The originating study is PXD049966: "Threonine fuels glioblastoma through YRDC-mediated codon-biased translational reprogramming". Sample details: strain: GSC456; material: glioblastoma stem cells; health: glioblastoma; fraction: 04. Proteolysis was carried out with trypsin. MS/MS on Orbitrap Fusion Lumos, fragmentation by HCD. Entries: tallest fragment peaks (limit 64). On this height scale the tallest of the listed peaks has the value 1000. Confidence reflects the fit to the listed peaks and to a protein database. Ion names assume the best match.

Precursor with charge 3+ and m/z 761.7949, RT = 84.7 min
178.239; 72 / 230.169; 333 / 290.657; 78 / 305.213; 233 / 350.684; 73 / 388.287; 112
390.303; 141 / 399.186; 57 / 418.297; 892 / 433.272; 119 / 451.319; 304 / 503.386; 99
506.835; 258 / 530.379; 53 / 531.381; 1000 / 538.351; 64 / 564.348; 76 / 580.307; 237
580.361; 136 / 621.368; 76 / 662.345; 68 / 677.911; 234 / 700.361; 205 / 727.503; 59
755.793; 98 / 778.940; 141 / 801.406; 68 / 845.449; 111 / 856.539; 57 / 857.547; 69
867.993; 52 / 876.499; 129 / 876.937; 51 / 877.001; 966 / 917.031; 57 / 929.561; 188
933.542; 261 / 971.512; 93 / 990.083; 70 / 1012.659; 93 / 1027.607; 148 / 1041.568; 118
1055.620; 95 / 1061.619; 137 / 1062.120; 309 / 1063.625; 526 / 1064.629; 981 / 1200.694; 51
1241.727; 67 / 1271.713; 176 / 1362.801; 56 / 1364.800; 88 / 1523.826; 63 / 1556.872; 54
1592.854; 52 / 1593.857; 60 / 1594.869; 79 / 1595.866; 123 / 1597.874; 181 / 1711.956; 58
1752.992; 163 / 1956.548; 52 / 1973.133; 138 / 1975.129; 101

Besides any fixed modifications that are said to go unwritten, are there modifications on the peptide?
Yes. On the peptide: a TMTpro tag on the N-terminus, a TMTpro tag on K10 and a TMTpro tag on K12.

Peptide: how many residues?
Peptide length = 12 residues.

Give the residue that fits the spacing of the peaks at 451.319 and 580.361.
gap=129.042; residue=glutamate (E); residue mass=129.043

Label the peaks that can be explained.
ion	m/z
intact tag	305.213
a1	390.303
internal PVSD	399.186
b1	418.297
y1	451.319
a2	503.386
y3^2+	506.835
b2	531.381
y4^2+	564.348
y2	580.361
y5^2+	621.368
y6^2+	677.911
b4	727.503
precursor-18^3+	755.793
y8^2+	778.940
y10-18^2+	867.993
y10^2+	877.001
b11^2+	917.031
b6	929.561
y11^2+	933.542
y3	1012.659
y5	1241.727
b9	1271.713
y8	1556.872
y10	1752.992

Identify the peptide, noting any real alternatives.
1) [+304.2071]-LIPVSDINDK[+304.2071]EK[+304.2071] 99%

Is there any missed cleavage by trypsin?
1: after K10.

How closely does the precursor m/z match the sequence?
The deviation from the calculated m/z of 761.7962 is -1.7 ppm.

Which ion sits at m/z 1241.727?
The peak at m/z 1241.727 belongs to y5, i.e. the last 5 residues (NDKEK), charge 1+.